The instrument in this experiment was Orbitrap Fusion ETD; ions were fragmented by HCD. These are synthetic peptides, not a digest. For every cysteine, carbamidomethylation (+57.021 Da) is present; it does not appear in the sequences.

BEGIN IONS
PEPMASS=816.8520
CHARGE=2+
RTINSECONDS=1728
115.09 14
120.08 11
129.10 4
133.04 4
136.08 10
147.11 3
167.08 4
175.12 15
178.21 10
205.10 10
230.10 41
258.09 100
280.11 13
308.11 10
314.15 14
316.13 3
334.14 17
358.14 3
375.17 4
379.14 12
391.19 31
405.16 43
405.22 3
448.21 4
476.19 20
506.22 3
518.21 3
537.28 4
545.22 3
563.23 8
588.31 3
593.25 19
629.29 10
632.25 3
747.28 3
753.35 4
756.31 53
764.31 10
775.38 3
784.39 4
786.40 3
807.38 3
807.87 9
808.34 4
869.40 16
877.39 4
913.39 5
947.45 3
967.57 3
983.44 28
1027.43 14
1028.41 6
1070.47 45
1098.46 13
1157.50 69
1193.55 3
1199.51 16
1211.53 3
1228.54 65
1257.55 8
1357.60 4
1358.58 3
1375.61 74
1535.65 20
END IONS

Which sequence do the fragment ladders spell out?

With a charge of 2+, the precursor at m/z 816.8520 amounts to 1631.689 Da as a neutral molecule.

y ions, from the C-terminus, starting at water plus a proton (19.018):
y1 175.12: +156.10 = R
y3 391.19: +216.07 = a gap consistent with D + T, or E + S
y4 506.22: +115.03 = D
y5 593.25: +87.03 = S
y6 756.31: +163.06 = Y
y7 869.40: +113.09 = L/I
y8 983.44: +114.04 = N
y9 1070.47: +87.03 = S
y10 1157.50: +87.03 = S
y11 1228.54: +71.04 = A
y12 1375.61: +147.07 = F
y13 1535.65: +160.04 = C(+57.02)
MH+ exceeds the last y ion by 97.05, corresponding to P

b series, reading in from the N-terminus, initial value a proton (1.007):
b2 258.09: +257.08 = a gap consistent with C(+57.02) + P, or E + Q
b3 405.16: +147.07 = F
b4 476.19: +71.03 = A
b5 563.23: +87.04 = S
b7 764.31: +201.08 = a gap consistent with N + S
b8 877.39: +113.08 = L/I

That gives PCFASSNLYSD[216.07]R; these steps do not settle the rest. I and L are not distinguished.

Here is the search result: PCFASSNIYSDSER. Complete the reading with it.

The gap of 216.07 is SE, calculated 216.075.
Its calculated mass is 1631.689 Da, and the precursor gives 1631.689.

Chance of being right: 0.99
What each peak is:
b2	258.09
y12	1375.61
y10	1157.50
y11	1228.54
y6	756.31
y9	1070.47
b3	405.16
a2	230.10
y3	391.19
y8	983.44
b4	476.19
y13	1535.65
y5	593.25
y7	869.40
y1	175.12
CF-CO internal	280.11
CFA internal	379.14
imm F	120.08
CF internal	308.11
imm Y	136.08
b7	764.31
b5	563.23
y12-H2O	1357.60
b8	877.39
imm C(cam)	133.04
precursor-NH3^2	808.34
a4	448.21
y11-NH3	1211.53
y4	506.22
b5-H2O	545.22
b7-NH3	747.28
b6-H2O	632.25
y12-NH3	1358.58